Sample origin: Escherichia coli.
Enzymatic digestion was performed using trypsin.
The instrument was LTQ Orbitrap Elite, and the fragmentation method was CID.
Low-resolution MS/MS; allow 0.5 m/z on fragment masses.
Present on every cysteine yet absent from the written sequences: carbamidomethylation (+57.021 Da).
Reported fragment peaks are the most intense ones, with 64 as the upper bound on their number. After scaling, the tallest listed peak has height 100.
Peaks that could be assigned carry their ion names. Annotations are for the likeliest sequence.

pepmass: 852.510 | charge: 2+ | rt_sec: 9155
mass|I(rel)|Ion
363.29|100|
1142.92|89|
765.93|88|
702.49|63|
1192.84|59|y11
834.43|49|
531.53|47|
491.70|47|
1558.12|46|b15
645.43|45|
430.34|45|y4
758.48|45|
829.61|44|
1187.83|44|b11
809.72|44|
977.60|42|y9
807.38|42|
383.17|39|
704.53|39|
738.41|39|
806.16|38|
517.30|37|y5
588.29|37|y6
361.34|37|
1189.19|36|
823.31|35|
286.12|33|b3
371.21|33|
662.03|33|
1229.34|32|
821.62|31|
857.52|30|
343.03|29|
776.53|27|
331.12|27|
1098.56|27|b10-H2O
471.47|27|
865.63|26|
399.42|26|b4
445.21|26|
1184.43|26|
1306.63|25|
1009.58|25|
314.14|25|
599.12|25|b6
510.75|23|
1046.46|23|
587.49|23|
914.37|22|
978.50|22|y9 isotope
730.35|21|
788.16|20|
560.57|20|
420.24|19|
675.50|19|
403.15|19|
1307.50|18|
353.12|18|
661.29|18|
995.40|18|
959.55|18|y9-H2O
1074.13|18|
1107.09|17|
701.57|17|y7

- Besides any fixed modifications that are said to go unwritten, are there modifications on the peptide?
  The answer is no.

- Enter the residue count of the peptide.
  16 residues in total.

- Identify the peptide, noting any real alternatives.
  LGDILSQLYLASAVLK
Estimated probability: 99%